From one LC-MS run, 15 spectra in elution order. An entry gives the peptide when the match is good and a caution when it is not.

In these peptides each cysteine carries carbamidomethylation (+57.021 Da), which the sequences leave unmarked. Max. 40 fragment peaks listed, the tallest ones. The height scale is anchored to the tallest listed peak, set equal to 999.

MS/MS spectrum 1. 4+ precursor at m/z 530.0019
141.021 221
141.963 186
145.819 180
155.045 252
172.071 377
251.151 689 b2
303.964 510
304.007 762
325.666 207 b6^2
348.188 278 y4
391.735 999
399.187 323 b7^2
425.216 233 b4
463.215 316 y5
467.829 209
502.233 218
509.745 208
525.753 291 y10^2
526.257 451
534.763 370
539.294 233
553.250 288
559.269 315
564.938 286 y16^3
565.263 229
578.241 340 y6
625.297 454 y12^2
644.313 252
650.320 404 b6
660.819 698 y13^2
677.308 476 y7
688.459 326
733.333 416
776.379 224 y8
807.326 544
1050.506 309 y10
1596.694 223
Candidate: LHSSPQM[Oxidation]AAQHHVVDDGSGK (high)

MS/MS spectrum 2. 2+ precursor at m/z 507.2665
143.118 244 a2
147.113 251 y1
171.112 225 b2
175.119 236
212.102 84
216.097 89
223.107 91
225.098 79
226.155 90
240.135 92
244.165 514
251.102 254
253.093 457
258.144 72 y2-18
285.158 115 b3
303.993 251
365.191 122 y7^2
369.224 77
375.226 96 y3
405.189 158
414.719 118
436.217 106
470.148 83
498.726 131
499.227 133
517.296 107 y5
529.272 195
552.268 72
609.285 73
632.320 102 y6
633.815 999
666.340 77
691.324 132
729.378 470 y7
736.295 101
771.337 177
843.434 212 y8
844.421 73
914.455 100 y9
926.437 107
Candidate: VANPDAAVEK (high)

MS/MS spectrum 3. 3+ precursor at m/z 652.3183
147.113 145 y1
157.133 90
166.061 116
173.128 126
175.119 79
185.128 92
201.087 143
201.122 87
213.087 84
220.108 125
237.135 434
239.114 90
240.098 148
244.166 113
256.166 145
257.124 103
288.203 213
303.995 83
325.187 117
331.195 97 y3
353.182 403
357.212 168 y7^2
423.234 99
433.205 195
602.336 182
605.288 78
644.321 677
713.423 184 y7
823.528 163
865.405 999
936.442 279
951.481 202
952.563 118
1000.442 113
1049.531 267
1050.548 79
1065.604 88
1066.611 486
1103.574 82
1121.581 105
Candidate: TMVVHDDVESEPALTPSK (low)

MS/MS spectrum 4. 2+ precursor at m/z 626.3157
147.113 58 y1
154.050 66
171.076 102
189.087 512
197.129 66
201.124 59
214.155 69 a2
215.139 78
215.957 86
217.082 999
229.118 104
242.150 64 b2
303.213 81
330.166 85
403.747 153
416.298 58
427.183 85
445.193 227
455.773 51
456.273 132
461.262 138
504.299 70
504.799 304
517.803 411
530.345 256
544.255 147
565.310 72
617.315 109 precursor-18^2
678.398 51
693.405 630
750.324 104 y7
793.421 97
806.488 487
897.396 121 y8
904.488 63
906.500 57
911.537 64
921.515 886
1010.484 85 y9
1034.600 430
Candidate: QLIFSTEDNGK (fairly high)
Likely co-fragmented peptide: SEIDLYNIRK (2+), giving b2 217.082, y2 303.213, b3 330.166, y3 416.298, b4 445.193, y4 530.345, y5 693.405, y6 806.488, y7 921.515, y8 1034.600

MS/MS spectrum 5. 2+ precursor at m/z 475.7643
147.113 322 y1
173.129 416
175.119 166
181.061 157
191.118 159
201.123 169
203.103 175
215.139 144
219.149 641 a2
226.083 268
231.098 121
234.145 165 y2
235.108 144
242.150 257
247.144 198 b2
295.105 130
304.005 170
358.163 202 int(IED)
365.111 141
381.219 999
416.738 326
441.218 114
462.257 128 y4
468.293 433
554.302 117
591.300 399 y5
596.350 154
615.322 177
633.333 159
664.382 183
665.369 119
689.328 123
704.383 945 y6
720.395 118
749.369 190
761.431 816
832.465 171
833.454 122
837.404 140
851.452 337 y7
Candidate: VFIEDISK (high)

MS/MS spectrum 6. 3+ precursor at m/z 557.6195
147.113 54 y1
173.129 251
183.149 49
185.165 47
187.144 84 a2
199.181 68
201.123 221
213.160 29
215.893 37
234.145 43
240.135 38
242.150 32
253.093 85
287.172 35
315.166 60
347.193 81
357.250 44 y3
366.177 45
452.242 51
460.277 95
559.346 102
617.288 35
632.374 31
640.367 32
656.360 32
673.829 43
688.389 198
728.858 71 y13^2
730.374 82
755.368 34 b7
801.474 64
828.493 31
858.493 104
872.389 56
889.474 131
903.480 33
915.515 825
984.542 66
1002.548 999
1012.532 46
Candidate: TLDRPGDLGEMEPLK (fairly high)
Likely co-fragmented peptide: ISGGLEVLAEK (2+), giving b2 201.123, b4 315.166, y3 347.193, y4 460.277, y5 559.346, b7 656.360, y6 688.389, y7 801.474, y8 858.493, y9 915.515, y10 1002.548

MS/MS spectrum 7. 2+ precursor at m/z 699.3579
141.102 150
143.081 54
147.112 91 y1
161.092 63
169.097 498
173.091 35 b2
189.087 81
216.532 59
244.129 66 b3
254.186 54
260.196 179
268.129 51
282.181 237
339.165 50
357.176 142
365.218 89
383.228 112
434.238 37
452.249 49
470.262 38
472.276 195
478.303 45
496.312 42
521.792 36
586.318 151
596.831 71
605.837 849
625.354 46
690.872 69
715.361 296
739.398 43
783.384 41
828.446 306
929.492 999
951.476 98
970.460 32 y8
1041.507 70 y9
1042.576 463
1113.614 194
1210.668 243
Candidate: TAAIANSMNYLTK (fairly high)
Likely co-fragmented peptide: STPAITLENPDIK (2+), giving b2 189.087, y2 260.196, b4 357.176, b5 470.262, y4 472.276, y5 586.318, y6 715.361, y7 828.446, y8 929.492, y9 1042.576, y10 1113.614, y11 1210.668

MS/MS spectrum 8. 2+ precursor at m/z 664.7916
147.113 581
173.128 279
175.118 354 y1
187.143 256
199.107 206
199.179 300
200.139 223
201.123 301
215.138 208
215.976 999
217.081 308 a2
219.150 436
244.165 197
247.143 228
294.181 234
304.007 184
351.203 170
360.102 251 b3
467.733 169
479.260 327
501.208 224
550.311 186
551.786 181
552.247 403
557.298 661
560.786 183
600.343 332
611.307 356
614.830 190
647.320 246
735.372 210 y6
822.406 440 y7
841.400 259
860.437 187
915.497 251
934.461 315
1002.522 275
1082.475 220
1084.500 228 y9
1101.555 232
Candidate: DEDFSTSSVWR (high)

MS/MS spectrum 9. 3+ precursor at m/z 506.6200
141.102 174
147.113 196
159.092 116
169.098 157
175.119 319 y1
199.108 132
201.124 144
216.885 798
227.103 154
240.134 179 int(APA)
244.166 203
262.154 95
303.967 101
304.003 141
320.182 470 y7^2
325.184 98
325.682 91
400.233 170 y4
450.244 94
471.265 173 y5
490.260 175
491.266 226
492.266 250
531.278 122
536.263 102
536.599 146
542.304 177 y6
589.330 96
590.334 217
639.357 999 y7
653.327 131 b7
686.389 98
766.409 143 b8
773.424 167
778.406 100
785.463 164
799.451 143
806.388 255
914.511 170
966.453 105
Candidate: VQDAPAALLPAAPAGR (fairly high)

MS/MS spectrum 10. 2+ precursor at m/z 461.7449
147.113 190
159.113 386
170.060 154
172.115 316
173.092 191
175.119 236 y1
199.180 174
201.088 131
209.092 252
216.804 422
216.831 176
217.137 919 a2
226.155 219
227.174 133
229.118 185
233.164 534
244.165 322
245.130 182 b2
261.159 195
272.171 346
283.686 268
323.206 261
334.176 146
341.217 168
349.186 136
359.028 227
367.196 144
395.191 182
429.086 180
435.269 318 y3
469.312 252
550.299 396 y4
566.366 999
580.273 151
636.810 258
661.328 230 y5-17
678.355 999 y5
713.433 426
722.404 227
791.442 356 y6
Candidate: MLQDLFR (high)

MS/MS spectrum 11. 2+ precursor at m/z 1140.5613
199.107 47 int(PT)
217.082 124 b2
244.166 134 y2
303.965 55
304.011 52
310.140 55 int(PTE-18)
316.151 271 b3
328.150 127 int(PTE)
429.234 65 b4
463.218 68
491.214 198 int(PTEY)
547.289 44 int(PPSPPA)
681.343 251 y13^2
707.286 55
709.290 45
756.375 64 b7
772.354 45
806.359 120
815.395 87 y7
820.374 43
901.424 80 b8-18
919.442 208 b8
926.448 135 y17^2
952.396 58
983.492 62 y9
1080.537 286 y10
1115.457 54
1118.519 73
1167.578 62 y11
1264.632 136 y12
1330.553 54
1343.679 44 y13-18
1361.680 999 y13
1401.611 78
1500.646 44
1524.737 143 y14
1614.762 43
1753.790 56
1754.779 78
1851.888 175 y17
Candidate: SEVLPTEYPPSPPAPDVMEPK (high)

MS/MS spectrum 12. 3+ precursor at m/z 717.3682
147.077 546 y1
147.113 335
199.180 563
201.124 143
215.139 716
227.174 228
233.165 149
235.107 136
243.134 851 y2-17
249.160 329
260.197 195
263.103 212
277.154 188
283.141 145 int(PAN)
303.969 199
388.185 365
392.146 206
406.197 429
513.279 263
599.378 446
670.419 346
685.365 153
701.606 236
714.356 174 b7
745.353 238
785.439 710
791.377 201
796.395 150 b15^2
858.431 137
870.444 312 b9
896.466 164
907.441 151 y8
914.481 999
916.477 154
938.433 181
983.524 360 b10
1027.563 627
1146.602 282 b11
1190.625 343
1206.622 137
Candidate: GRLDSGQVGLYPANYVEAIQ (fairly high)

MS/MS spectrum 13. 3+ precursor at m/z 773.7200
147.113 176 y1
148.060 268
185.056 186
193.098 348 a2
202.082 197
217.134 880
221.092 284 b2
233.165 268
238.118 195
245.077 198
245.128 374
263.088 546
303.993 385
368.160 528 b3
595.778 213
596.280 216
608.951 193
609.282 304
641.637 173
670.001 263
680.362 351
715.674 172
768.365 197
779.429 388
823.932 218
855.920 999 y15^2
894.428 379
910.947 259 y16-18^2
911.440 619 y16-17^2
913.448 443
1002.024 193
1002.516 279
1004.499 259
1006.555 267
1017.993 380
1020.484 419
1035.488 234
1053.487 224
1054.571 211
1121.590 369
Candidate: GYFIQPTVFSDVTDDM[Oxidation]RIAK (low)

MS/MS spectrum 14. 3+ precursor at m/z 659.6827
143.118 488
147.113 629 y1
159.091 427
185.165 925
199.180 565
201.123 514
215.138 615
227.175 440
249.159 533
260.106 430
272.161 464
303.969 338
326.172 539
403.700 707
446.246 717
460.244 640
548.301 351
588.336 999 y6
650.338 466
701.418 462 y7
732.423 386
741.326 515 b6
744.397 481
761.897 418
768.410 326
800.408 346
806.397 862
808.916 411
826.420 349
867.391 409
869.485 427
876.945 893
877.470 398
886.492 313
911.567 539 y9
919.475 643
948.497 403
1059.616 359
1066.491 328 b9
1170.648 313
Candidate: [Acetyl]-M[Oxidation]EHAITPLDPLLPSGSLK (fairly high)

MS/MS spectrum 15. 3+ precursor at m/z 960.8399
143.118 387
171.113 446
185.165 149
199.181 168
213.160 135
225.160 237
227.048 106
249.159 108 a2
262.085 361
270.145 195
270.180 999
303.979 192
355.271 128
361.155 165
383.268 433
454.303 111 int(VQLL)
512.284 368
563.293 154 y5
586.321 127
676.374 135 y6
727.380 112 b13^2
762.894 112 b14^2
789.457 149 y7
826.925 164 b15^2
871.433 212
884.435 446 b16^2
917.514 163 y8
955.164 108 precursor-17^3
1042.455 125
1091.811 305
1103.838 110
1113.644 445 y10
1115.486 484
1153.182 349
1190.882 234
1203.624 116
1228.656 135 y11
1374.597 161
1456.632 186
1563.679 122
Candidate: LYVELHRGEELGGAQDPVQLLSGFPR (fairly high)

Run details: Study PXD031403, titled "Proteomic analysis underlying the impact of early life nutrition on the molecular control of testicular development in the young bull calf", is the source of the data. Organism: Bos taurus. Sample conditions: material: testes parenchyma. Digested with trypsin. Instrument = Q Exactive; fragmentation = HCD.